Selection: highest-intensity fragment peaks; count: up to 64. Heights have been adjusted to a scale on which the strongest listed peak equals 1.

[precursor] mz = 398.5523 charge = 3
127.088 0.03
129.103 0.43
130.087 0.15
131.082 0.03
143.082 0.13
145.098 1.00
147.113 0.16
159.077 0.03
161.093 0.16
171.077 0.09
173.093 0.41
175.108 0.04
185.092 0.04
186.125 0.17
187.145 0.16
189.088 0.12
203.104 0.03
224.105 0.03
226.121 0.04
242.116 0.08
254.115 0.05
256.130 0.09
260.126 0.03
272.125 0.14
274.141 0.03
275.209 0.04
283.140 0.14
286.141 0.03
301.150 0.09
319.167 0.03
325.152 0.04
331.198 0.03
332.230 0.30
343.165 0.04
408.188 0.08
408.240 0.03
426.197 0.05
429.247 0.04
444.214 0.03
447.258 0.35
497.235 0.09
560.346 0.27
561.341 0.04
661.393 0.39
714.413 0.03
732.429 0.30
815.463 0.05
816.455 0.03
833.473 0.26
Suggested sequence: TASTTATIDGKK
Estimated confidence: 99%
Runners-up: none close
PTMs: none | Chemical formula: C49H88N14O20 | Calculated monoisotopic mass: 1192.6299 Da | Mass error: +4.3 ppm | Bond coverage: 10 of 11 | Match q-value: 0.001 | Measured neutral mass: 1192.635 Da | Residues the ladder does not order: T1-A2
Ions assigned: {"y1-H2O": 129.103, "y1-NH3": 130.087, "AS-CO internal": 131.082, "a2": 145.098, "y1": 147.113, "AS internal": 159.077, "ST-CO internal": 161.093, "ST-H2O internal": 171.077, "b2": 173.093, "TT-CO internal": 175.108, "TT-H2O internal": 185.092, "GK internal": 186.125, "ST internal": 189.088, "TT internal": 203.104, "b3-H2O": 242.116, "TTA-H2O internal": 256.130, "b3": 260.126, "TTA internal": 274.141, "y2": 275.209, "IDG internal": 286.141, "DGK internal": 301.150, "y6++": 331.198, "y3": 332.230, "b4-H2O": 343.165, "y8-H2O++": 408.240, "y4-H2O": 429.247, "b5-H2O": 444.214, "y4": 447.258, "y5": 560.346, "y6": 661.393, "y7-H2O": 714.413, "y7": 732.429, "y8-H2O": 815.463, "y8-NH3": 816.455, "y8": 833.473}

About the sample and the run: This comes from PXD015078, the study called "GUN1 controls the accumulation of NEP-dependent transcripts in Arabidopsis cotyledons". The material is from Arabidopsis thaliana. Sample details: strain: Col-0; genotype: wild type; material: seedlings (cotyledons); treatment: lincomycin; time: 6 days after sowing; extract: soluble protein fraction. Cleavage enzyme: trypsin. Acquisition instrument: Q Exactive.